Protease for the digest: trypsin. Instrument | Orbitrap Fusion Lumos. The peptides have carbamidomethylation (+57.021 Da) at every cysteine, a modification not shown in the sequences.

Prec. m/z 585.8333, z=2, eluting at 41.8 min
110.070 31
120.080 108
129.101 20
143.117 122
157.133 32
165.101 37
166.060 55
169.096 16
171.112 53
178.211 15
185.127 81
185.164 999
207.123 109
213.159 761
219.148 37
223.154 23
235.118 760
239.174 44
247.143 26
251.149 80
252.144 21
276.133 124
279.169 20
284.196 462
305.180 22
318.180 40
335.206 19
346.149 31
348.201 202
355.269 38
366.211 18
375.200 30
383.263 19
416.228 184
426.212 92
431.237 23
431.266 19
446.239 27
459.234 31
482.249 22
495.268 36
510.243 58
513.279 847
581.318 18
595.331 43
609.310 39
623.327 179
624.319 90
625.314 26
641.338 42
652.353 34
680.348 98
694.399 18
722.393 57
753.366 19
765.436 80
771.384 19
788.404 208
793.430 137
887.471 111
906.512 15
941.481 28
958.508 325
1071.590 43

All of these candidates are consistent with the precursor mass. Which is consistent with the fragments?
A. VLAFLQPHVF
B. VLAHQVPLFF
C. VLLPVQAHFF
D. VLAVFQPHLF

D, that is, VLAVFQPHLF.

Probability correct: 99%
Explained peaks:
  110.070 immonium H
  120.080 immonium F
  143.117 internal AV-CO
  157.133 internal LA-CO
  171.112 internal AV
  185.127 internal LA
  185.164 a2
  207.123 internal PH-CO
  213.159 b2
  219.148 internal VF-CO
  223.154 internal HL-CO
  235.118 internal PH
  247.143 internal VF
  251.149 internal HL
  276.133 internal FQ
  279.169 y2
  284.196 b3
  318.180 internal AVF
  348.201 internal PHL
  355.269 a4
  375.200 internal VFQ
  383.263 b4
  416.228 y3
  431.266 internal LAVF
  446.239 internal AVFQ
  495.268 y4-H2O
  510.243 internal FQPH
  513.279 y4
  641.338 y5
  771.384 y6-NH3
  788.404 y6
  887.471 y7
  941.481 y8-NH3
  958.508 y8
  1071.590 y9